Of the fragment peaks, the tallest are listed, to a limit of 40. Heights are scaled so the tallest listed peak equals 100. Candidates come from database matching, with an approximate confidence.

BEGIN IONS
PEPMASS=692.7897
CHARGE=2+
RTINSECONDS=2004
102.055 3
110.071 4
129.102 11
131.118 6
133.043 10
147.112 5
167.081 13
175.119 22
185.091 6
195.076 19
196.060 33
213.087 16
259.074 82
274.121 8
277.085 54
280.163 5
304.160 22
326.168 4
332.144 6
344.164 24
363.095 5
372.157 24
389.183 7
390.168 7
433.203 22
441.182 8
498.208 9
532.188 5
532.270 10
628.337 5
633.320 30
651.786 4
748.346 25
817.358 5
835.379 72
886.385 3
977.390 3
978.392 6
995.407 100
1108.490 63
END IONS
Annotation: {"175.119": "y_1+ +R", "304.160": "y_2+ +E", "433.203": "y_3+ +E", "532.270": "y_4+ +V", "633.320": "y_5+ +T", "748.346": "y_6+ +D", "835.379": "y_7+ +S", "995.407": "y_8+ +C(cam)", "498.208": "y_8++", "1108.490": "y_9+ +I", "277.085": "b_2+ +EM(ox)", "390.168": "b_3+ +I", "977.390": "y_8-H2O+", "213.087": "b_2-CH4SO+", "259.074": "b_2-H2O+", "326.168": "b_3-CH4SO+", "372.157": "b_3-H2O+", "532.188": "b_4-H2O+", "102.055": "a_1+", "274.121": "internal IC(cam)", "363.095": "internal C(cam)SD", "133.043": "imm. C(cam)"}
Putative IDs:
1. EM(ox)IC(cam)SDTVEER (0.99)
Precursor mass error: +0.2 ppm
Matched intensity: 78%
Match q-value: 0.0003

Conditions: Cleavage enzyme: trypsin.